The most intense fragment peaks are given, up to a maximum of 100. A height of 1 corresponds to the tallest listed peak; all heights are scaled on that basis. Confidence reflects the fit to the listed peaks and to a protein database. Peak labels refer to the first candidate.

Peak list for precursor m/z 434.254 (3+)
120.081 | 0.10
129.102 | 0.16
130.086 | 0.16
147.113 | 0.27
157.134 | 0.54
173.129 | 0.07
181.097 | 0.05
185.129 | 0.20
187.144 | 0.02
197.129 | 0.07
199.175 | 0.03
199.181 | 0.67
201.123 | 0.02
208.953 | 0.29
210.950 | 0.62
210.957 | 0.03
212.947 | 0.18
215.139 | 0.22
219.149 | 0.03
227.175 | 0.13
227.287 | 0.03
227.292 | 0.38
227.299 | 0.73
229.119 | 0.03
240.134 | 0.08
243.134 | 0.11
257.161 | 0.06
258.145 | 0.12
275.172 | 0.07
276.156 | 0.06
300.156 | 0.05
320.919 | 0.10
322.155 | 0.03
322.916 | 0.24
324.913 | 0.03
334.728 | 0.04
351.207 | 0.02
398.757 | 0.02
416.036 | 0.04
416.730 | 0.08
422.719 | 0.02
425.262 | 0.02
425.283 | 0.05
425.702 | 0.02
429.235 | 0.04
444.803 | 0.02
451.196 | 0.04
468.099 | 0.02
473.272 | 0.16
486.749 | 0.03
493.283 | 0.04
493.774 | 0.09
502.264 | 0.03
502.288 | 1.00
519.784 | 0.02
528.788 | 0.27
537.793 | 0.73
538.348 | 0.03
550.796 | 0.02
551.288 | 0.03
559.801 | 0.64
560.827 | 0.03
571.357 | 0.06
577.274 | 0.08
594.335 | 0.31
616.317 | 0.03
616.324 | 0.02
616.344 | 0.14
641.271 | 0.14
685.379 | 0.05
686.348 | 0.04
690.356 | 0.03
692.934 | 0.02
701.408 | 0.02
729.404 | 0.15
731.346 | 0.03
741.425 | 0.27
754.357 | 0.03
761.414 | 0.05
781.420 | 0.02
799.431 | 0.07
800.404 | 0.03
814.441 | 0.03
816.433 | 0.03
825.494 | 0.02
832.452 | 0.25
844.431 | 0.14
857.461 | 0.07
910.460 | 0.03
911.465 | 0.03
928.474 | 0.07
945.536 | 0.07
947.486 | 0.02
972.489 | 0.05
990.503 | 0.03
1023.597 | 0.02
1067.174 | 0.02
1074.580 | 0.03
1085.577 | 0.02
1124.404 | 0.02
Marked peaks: 129.102 (y1-H2O) | 130.086 (y1-NH3) | 147.113 (y1) | 199.181 (a2) | 227.175 (b2) | 258.145 (y2-H2O) | 276.156 (y2) | 416.730 (y7++) | 473.272 (y8++) | 528.788 (y9-H2O++) | 537.793 (y9++) | 594.335 (y10++) | 761.414 (y6) | 814.441 (y7-H2O) | 832.452 (y7) | 945.536 (y8) | 1074.580 (y9)
Leading candidate: LIEIASRELEK - confident
Modifications: none | Calculated monoisotopic mass: 1299.7398 Da | Intensity explained: 29% | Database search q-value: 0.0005 | Taxon: Homo sapiens | Precursor neutral mass: 1299.740 Da | Residues the ladder does not order: S6-L9

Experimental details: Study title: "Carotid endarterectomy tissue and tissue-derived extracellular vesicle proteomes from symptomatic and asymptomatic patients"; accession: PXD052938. Sample: Homo sapiens. Peptides were produced with trypsin as the protease. Instrument = Orbitrap Exploris 480; fragmentation = HCD.